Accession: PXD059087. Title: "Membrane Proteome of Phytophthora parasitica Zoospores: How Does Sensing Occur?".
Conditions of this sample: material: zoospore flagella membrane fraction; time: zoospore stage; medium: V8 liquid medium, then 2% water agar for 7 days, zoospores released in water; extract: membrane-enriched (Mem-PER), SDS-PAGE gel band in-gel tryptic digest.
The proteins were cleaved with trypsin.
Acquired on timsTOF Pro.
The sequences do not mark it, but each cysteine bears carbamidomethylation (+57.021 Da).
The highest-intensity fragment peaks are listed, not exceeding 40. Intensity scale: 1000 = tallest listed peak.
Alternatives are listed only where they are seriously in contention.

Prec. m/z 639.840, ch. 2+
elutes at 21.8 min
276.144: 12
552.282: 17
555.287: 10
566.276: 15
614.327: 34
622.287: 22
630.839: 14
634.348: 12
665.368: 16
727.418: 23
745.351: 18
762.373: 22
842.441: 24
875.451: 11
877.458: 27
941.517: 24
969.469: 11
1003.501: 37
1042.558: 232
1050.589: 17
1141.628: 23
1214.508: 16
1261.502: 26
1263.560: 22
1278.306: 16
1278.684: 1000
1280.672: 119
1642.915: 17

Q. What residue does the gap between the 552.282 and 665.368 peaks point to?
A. The two peaks differ by 113.086; this matches leucine or isoleucine (L/I), residue mass 113.084.

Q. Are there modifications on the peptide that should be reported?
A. No, none.

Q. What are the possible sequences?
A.
  HVTVDLPDVAGR - strong

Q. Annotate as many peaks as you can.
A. y6 (614.327), y7 (727.418), y8 (842.441), y9 (941.517), y10 (1042.558), y11 (1141.628), b5 (552.282), b6 (665.368), b8 (877.458), precursor-H2O^2 (630.839), precursor (1278.684)